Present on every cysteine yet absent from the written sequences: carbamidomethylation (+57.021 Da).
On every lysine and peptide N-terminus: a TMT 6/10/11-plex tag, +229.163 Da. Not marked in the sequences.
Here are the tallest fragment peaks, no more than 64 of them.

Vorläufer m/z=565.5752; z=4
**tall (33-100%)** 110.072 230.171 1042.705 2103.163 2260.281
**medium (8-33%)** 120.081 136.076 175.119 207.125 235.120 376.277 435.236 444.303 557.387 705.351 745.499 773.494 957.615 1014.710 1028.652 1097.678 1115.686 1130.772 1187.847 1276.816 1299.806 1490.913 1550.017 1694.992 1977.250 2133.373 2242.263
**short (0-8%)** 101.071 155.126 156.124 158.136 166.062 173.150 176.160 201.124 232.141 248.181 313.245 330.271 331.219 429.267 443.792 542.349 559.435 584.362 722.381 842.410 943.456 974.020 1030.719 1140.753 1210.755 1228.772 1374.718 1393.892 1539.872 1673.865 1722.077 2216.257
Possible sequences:
* KGEIAASIATHMRPYR (prob. 99%)
Formula: C94[13C]8H169N27[15N]2O26S | Calculated monoisotopic mass: 2258.2723 Da | Backbone bonds with an ion: 10 of 15 | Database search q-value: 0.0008 | Protein match: Protein SCO1 homolog, mitochondrial (SCO1, O75880) | Location: 283-298 | Organism: Homo sapiens | Order taken from the database: K1-E3, T10-H11, M12-R13, P14-Y15
Identified fragments: y1 = 175.119, y3 = 435.236, y5 = 722.381, b3 = 773.494, b4²⁺ = 443.792, b5 = 957.615, b6 = 1028.652, b7 = 1115.686, b8 = 1228.772, b9 = 1299.806, y5-NH3 = 705.351, y6-NH3 = 842.410, y7-NH3 = 943.456, b7-H2O = 1097.678, b8-H2O = 1210.755, a1 = 559.435, a3 = 745.499, Imm-H = 110.072, Imm-Y = 136.076, whole tag = 230.171

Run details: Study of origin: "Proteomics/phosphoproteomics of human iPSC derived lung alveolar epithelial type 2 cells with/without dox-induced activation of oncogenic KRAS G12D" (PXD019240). Organism of origin: Homo sapiens. Conditions of this sample: strain: iPSC line with NKX2-1 GFP and SFTPC tdTomato reporters; material: iPSC-derived alveolar epithelial type 2 cells; genotype: doxycycline-inducible KRAS G12D in AAVS1; extract: whole proteome; tmt mix: doxycycline vs vehicle. Peptides were produced with trypsin as the protease. Mass spectrometer: Q Exactive HF-X. Processing: isotope clusters collapsed and converted to charge 1; other peaks left as measured.